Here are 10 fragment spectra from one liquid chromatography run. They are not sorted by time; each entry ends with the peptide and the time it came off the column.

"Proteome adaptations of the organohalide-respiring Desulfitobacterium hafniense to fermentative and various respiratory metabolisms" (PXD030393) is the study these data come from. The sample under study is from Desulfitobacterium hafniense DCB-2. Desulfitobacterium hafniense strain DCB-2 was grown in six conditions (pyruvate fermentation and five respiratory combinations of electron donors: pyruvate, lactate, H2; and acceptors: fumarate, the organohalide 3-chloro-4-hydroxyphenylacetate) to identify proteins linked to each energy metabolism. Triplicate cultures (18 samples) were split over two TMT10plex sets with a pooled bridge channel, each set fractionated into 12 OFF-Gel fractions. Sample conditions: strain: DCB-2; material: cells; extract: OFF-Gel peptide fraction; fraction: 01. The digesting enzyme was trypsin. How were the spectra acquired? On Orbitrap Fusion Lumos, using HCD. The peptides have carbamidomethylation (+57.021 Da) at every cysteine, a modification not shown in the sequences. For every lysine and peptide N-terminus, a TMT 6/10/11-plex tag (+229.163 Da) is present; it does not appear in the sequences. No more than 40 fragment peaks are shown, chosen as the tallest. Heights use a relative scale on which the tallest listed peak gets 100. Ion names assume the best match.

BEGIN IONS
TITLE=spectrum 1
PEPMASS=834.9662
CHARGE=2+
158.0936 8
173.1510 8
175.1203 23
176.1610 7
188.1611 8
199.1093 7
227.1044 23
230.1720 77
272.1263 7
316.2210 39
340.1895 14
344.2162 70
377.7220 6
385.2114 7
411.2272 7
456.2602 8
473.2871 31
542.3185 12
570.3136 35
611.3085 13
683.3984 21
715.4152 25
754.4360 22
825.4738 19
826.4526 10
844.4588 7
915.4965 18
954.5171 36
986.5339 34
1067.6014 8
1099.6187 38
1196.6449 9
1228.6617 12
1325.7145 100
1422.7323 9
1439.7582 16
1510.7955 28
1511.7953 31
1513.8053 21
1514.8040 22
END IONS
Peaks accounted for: y1 +R = 175.1203; y4 +QGI = 473.2871; y6 +IE = 715.4152; y7 +E = 844.4588; y8 +A = 915.4965; y9 +A = 986.5339; y10 +I = 1099.6187; y11 +E = 1228.6617; y12 +P = 1325.7145; b1 +N = 344.2162; b3 +PE = 570.3136; b4 +I = 683.3984; b5 +A = 754.4360; b6 +A = 825.4738; b7 +E = 954.5171; b8 +I = 1067.6014; b9 +E = 1196.6449; y1-NH3 = 158.0936; y4-NH3 = 456.2602; a1 = 316.2210; a3 = 542.3185; precursor-NH3^2 = 826.4526; internal PE-CO = 199.1093; internal PE = 227.1044; internal AAE = 272.1263; internal PEI = 340.1895; internal EIAA = 385.2114; internal PEIA = 411.2272; internal PEIAAE = 611.3085; cleaved tag = 230.1720
Possible peptides:
- NPEIAAEIEQGIR (firm)
Recorded at 91.3 min

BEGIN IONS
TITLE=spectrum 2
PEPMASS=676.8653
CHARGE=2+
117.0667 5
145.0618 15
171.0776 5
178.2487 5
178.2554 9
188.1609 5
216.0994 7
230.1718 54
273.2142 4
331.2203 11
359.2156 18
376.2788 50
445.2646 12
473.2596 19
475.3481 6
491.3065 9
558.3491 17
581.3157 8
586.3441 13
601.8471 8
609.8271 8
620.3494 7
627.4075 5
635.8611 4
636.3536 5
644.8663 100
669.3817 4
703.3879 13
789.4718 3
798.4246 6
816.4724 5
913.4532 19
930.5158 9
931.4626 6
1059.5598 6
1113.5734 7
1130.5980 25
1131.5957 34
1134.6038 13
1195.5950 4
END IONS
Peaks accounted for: y1 +K = 376.2788; y2 +D = 491.3065; y3 +E = 620.3494; b1 +E = 359.2156; b2 +N = 473.2596; b3 +L = 586.3441; y4-CH4SO = 703.3879; y5-CH4SO = 816.4724; y6-CH4SO = 930.5158; b4-CH4SO = 669.3817; b5-CH4SO = 798.4246; b6-CH4SO = 913.4532; a1 = 331.2203; a2 = 445.2646; a3 = 558.3491; precursor-CH4SO^2 = 644.8663; cleaved tag = 230.1718
Possible peptides:
- ENLM[+15.9949]EDK (firm)
Recorded at 59.5 min

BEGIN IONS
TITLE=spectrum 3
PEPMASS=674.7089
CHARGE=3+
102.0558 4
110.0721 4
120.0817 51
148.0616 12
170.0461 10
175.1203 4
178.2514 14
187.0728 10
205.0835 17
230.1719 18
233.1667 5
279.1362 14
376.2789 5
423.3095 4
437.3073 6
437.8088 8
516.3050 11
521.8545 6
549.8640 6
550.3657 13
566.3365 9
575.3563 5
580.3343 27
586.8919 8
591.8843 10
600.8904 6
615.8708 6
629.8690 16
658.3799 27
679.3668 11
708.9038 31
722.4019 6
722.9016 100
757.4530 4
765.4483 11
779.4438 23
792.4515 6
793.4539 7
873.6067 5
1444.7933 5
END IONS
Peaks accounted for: y1 +E = 148.0616; y2 +G = 205.0835; b4^2 = 516.3050; b5^2 +Q = 580.3343; b6^2 +V = 629.8690; b7^2 +G = 658.3799; b8 +E = 1444.7933; b8^2 = 722.9016; b9^2 +L = 779.4438; y2-H2O = 187.0728; imm E = 102.0558; imm F = 120.0817; cleaved tag = 230.1719
Possible peptides:
- WKEEQVGELFIGE (firm)
Recorded at 107.1 min

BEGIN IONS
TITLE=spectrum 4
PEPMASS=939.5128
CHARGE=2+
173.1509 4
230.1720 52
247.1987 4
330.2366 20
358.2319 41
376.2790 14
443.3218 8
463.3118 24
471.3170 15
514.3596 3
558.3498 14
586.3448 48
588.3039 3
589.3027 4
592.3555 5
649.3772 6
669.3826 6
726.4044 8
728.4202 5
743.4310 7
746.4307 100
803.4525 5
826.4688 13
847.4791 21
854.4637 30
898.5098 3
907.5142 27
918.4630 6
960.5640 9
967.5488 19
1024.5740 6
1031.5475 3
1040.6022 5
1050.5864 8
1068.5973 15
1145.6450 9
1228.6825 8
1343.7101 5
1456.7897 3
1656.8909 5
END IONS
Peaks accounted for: y1 +K = 376.2790; y2 +S = 463.3118; y3 +E = 592.3555; y4 +G = 649.3772; y5 +P = 746.4307; y6 +T = 847.4791; y7 +L = 960.5640; y9 +GQ = 1145.6450; b1 +Q = 358.2319; b2 +L = 471.3170; b3 +D = 586.3448; b6 +M[+15.9949]GQ = 918.4630; b7 +L = 1031.5475; y5-H2O = 728.4202; y10-CH4SO = 1228.6825; y11-CH4SO = 1343.7101; y12-CH4SO = 1456.7897; b4-CH4SO = 669.3826; b5-CH4SO = 726.4044; b6-CH4SO = 854.4637; b7-CH4SO = 967.5488; b8-CH4SO = 1068.5973; a1 = 330.2366; a2 = 443.3218; a3 = 558.3498; precursor-CH4SO^2 = 907.5142; cleaved tag = 230.1720
Possible peptides:
- QLDM[+15.9949]GQLTPGESK (firm)
Recorded at 72.2 min

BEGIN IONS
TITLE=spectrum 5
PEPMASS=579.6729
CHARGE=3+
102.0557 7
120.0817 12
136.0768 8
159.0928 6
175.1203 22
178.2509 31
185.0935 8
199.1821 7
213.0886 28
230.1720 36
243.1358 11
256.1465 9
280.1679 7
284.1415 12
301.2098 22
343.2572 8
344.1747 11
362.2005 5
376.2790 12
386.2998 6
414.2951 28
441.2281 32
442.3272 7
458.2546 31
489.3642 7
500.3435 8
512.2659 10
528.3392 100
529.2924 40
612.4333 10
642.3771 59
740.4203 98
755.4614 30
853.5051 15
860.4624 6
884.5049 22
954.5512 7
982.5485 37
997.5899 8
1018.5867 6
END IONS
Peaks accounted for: y1 +R = 175.1203; y3 +PW = 458.2546; y4 +A = 529.2924; y5 +I = 642.3771; y6 +I = 755.4614; y7 +E = 884.5049; y8 +L = 997.5899; b1 +A = 301.2098; b2 +L = 414.2951; b3 +N = 528.3392; b5 +PD = 740.4203; b6 +L = 853.5051; b7 +E = 982.5485; y2-NH3 = 344.1747; y3-NH3 = 441.2281; y4-NH3 = 512.2659; a2 = 386.2998; a3 = 500.3435; a7 = 954.5512; internal PD-CO = 185.0935; internal PD = 213.0886; internal LE = 243.1358; internal PW-CO = 256.1465; internal PW = 284.1415; imm E = 102.0557; imm W = 159.0928; cleaved tag = 230.1720
Possible peptides:
- ALNPDLEIIAPWR (firm)
Recorded at 113.5 min

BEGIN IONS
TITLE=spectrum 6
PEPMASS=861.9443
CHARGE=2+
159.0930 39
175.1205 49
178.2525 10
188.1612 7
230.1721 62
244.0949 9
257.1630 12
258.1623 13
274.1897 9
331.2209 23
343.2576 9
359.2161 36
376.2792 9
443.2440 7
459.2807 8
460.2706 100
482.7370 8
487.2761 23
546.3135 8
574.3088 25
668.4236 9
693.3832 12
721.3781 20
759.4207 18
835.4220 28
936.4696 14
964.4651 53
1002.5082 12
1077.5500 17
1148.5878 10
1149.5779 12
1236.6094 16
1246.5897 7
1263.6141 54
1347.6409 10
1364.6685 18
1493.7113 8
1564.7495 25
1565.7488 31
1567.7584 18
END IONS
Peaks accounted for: y1 +R = 175.1205; y2 +V = 274.1897; y3 +W = 460.2706; y6 +LAD = 759.4207; y8 +NE = 1002.5082; y9 +F = 1149.5779; y10 +S = 1236.6094; y11 +Q = 1364.6685; b1 +E = 359.2161; b2 +Q = 487.2761; b3 +S = 574.3088; b4 +F = 721.3781; b5 +N = 835.4220; b6 +E = 964.4651; b7 +L = 1077.5500; b8 +A = 1148.5878; b9 +D = 1263.6141; y2-NH3 = 257.1630; y3-NH3 = 443.2440; y11-NH3 = 1347.6409; b9-NH3 = 1246.5897; a1 = 331.2209; a2 = 459.2807; a3 = 546.3135; a4 = 693.3832; a6 = 936.4696; internal NE = 244.0949; imm W = 159.0930; cleaved tag = 230.1721
Possible peptides:
- EQSFNELADWVR (firm)
Recorded at 102.8 min

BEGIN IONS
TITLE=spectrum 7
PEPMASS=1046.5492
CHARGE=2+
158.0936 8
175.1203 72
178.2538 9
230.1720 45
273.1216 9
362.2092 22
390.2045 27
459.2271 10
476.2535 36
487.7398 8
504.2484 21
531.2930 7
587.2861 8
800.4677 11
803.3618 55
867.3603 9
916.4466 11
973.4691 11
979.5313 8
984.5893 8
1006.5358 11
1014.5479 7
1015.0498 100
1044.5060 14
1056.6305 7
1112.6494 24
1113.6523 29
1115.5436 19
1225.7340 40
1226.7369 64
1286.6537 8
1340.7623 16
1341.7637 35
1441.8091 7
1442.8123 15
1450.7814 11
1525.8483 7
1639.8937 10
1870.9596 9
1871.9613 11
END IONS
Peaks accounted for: y1 +R = 175.1203; y4 +QLD = 531.2930; y7 +GLV = 800.4677; y9 +AI = 984.5893; y11 +GA = 1112.6494; y12 +I = 1225.7340; y13 +D = 1340.7623; y14 +T = 1441.8091; b1 +C = 390.2045; b2 +N = 504.2484; b5 +M[+15.9949]TD = 867.3603; y1-NH3 = 158.0936; y2-NH3 = 273.1216; b3-CH4SO = 587.2861; b5-CH4SO = 803.3618; b6-CH4SO = 916.4466; b7-CH4SO = 973.4691; b8-CH4SO = 1044.5060; b9-CH4SO = 1115.5436; a1 = 362.2092; a2 = 476.2535; precursor-CH4SO^2 = 1014.5479; cleaved tag = 230.1720; y11 13C = 1113.6523
Possible peptides:
- CNM[+15.9949]TDIGAAIGLVQLDR (firm)
Recorded at 103.1 min

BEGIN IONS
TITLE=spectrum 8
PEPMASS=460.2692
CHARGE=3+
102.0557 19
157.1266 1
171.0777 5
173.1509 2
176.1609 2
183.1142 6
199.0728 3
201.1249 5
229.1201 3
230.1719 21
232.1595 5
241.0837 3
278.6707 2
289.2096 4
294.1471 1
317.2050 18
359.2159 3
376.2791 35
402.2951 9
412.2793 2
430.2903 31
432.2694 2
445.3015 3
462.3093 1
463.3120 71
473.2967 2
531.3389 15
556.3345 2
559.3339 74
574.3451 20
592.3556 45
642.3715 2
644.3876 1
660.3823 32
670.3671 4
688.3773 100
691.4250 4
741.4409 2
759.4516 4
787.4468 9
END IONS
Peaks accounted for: y1 +K = 376.2791; y2 +S = 463.3120; y2^2 = 232.1595; y3 +E = 592.3556; y4 +V = 691.4250; b1 +S = 317.2050; b2 +L = 430.2903; b3 +E = 559.3339; b4 +E = 688.3773; b5 +V = 787.4468; y2-H2O = 445.3015; y3-H2O = 574.3451; b2-H2O = 412.2793; b4-H2O = 670.3671; a1 = 289.2096; a2 = 402.2951; a3 = 531.3389; a4 = 660.3823; a5 = 759.4516; internal EV-CO = 201.1249; internal EV = 229.1201; imm E = 102.0557; cleaved tag = 230.1719
Possible peptides:
- SLEEVESK (firm)
Recorded at 71.2 min

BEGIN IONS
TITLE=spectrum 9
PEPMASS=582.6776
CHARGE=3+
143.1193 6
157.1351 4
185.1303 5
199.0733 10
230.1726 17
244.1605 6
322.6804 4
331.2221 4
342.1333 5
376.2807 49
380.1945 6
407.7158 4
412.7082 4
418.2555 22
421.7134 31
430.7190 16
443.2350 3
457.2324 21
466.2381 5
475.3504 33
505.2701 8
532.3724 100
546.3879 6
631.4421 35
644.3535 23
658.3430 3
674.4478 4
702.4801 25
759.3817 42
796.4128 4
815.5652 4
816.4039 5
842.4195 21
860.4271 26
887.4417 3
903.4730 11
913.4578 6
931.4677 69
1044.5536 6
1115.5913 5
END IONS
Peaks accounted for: y1 +K = 376.2807; y2 +V = 475.3504; y3 +G = 532.3724; y4 +V = 631.4421; y5 +A = 702.4801; y6 +I = 815.5652; b1 +T = 331.2221; b2 +S = 418.2555; b4 +PE = 644.3535; b5 +D = 759.3817; b6 +T = 860.4271; b7 +A = 931.4677; b8 +I = 1044.5536; b9 +A = 1115.5913; b6-H2O = 842.4195; b7-H2O = 913.4578; a7 = 903.4730; internal AI-CO = 157.1351; internal AI = 185.1303; internal PED = 342.1333; cleaved tag = 230.1726
Possible peptides:
- TSPEDTAIAVGVK (firm)
Recorded at 82.0 min

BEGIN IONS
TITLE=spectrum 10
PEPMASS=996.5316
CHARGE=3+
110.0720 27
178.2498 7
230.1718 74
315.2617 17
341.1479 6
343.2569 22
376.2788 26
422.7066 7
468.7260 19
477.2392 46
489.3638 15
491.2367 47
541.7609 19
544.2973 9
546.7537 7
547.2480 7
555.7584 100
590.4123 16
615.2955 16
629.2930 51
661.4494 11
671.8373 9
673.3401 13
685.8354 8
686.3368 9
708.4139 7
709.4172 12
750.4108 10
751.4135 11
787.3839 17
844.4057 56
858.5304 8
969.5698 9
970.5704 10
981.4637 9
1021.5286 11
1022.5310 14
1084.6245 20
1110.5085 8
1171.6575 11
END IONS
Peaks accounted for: y1 +K = 376.2788; y2 +L = 489.3638; y3 +T = 590.4123; y4 +A = 661.4494; b3 +DAQ = 544.2973; b4 +E = 673.3401; b5 +N = 787.3839; b6 +G = 844.4057; b7 +H = 981.4637; b7^2 = 491.2367; b8 +E = 1110.5085; b8^2 = 555.7584; b9^2 +F = 629.2930; b10^2 +I = 685.8354; y6-CH4SO = 858.5304; y8-CH4SO = 1084.6245; y9-CH4SO = 1171.6575; y12-NH3^2 = 751.4135; b8-H2O^2 = 546.7537; b8-NH3^2 = 547.2480; internal PEN = 341.1479; imm H = 110.0720; cleaved tag = 230.1718; b10^2 13C = 686.3368
Possible peptides:
- DAQENGHEFIVLGISPENM[+15.9949]ATLK (firm)
Recorded at 97.8 min